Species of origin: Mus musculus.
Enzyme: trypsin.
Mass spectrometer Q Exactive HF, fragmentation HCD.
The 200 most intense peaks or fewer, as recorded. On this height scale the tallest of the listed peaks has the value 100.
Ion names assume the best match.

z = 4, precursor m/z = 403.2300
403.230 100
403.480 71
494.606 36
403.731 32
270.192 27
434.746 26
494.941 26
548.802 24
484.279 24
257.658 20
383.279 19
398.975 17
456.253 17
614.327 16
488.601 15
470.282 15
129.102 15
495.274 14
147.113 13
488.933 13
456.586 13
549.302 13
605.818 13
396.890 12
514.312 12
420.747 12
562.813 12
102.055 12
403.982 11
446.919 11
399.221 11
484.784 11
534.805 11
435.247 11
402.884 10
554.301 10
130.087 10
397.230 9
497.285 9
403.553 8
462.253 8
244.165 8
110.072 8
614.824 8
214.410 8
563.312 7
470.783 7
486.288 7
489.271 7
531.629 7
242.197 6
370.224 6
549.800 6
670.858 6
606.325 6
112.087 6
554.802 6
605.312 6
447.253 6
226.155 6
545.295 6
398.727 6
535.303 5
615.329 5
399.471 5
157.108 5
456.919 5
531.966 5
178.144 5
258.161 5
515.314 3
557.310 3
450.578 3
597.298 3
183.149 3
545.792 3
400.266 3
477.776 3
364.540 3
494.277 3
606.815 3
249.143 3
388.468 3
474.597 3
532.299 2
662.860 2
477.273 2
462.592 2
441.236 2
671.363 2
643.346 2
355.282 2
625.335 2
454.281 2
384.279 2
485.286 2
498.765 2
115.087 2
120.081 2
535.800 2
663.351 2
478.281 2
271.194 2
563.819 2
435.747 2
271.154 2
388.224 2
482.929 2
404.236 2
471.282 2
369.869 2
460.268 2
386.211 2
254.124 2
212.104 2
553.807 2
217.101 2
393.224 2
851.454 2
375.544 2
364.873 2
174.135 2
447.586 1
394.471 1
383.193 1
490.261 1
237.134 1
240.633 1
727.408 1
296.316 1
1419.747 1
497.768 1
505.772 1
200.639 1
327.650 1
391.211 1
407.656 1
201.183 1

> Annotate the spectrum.
403.230 (precursor⁴⁺) | 403.480 (precursor⁴⁺ isotope) | 403.731 (precursor⁴⁺ 2nd isotope) | 270.192 (b2) | 434.746 (b7²⁺) | 548.802 (b9²⁺) | 484.279 (b8²⁺) | 257.658 (y4²⁺) | 383.279 (b3) | 398.975 (precursor-NH3⁴⁺) | 456.253 (b11³⁺) | 614.327 (y10²⁺) | 488.601 (b12³⁺) | 129.102 (y1-H2O) | 147.113 (y1) | 488.933 (b12³⁺ isotope) | 456.586 (b11³⁺ isotope) | 549.302 (b9²⁺ isotope) | 605.818 (b10²⁺) | 514.312 (y4) | 562.813 (y9²⁺) | 102.055 (imm E) | 403.982 (precursor⁴⁺ 3rd isotope) | 484.784 (b8²⁺ isotope) | 435.247 (b7²⁺ isotope) | 554.301 (y9-NH3²⁺) | 130.087 (y1-NH3) | 497.285 (y4-NH3) | 244.165 (y2) | 614.824 (y10²⁺ isotope) | 563.312 (y9²⁺ isotope) | 486.288 (b4) | 489.271 (b12³⁺ 2nd isotope) | 242.197 (a2) | 370.224 (b6²⁺) | 549.800 (b9²⁺ 2nd isotope) | 670.858 (y11²⁺) | 606.325 (b10²⁺ isotope) | 112.087 (imm R-NH3) | 554.802 (y9-NH3²⁺ isotope) | 605.312 (y10-H2O²⁺) | 226.155 (y2-H2O) | 398.727 (precursor-H2O⁴⁺) | 615.329 (y10²⁺ 2nd isotope) | 456.919 (b11³⁺ 2nd isotope) | 258.161 (y4²⁺ isotope) | 515.314 (y4 isotope) | 597.298 (b10-NH3²⁺) | 400.266 (y3) | 249.143 (y4-NH3²⁺) | 671.363 (y11²⁺ isotope) | 643.346 (y5) | 355.282 (a3) | 625.335 (y5-H2O) | 384.279 (b3 isotope) | 485.286 (b8²⁺ 2nd isotope) | 271.194 (b2 isotope) | 563.819 (y9²⁺ 2nd isotope) | 435.747 (b7²⁺ 2nd isotope) | 271.154 (NR internal) | 553.807 (y9-H2O²⁺) | 217.101 (IC internal) | 851.454 (b7-NH3) | 375.544 (y9³⁺) | 727.408 (y12²⁺) | 505.772 (y8-NH3²⁺) | 200.639 (y3²⁺)

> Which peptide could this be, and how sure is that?
RIICPREVENRPK, probability 0.99